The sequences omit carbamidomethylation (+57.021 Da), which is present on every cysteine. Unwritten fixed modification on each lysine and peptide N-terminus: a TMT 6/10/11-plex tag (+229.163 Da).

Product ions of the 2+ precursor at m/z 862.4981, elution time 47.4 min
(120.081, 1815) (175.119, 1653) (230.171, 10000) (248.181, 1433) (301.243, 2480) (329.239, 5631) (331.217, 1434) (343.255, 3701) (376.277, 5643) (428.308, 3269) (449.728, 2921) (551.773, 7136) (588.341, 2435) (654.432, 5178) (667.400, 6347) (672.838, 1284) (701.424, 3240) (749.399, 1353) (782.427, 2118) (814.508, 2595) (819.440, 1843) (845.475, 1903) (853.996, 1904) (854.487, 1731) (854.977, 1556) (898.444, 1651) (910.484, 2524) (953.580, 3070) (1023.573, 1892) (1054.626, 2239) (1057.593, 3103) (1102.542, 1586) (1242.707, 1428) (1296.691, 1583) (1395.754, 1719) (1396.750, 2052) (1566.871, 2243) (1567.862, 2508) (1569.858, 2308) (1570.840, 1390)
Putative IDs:
1) VVCLIQN[+0.9840]GSFK - very strong
Modifications: deamidation on N7 | Calculated mass: 1722.9744 Da | Error: +4.2 ppm | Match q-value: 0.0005 | Neutral mass: 1722.982 Da
Fragment annotation:
(120.081, 1815)[imm. F] (175.119, 1653)[unknown] (230.171, 10000)[tag ion] (248.181, 1433)[unknown] (301.243, 2480)[a1] (329.239, 5631)[b1] (331.217, 1434)[unknown] (343.255, 3701)[unknown] (376.277, 5643)[y1] (428.308, 3269)[b2] (449.728, 2921)[unknown] (551.773, 7136)[unknown] (588.341, 2435)[b3] (654.432, 5178)[unknown] (667.400, 6347)[y4] (672.838, 1284)[unknown] (701.424, 3240)[b4] (749.399, 1353)[unknown] (782.427, 2118)[y5] (814.508, 2595)[b5] (819.440, 1843)[unknown] (845.475, 1903)[unknown] (853.996, 1904)[unknown] (854.487, 1731)[unknown] (854.977, 1556)[unknown] (898.444, 1651)[unknown] (910.484, 2524)[y6] (953.580, 3070)[unknown] (1023.573, 1892)[y7] (1054.626, 2239)[unknown] (1057.593, 3103)[b7] (1102.542, 1586)[unknown] (1242.707, 1428)[unknown] (1296.691, 1583)[y9] (1395.754, 1719)[y10] (1396.750, 2052)[y10 isotope] (1566.871, 2243)[unknown] (1567.862, 2508)[unknown] (1569.858, 2308)[unknown] (1570.840, 1390)[unknown]

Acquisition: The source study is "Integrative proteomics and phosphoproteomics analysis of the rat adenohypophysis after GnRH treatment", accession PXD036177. Organism(s): Rattus norvegicus. Conditions of this sample: material: adenohypophysis; multiplexed conditions: negative control and GnRH (gonadorelin) treated. The digestion used trypsin. Instrument: Q Exactive HF; fragmentation: HCD.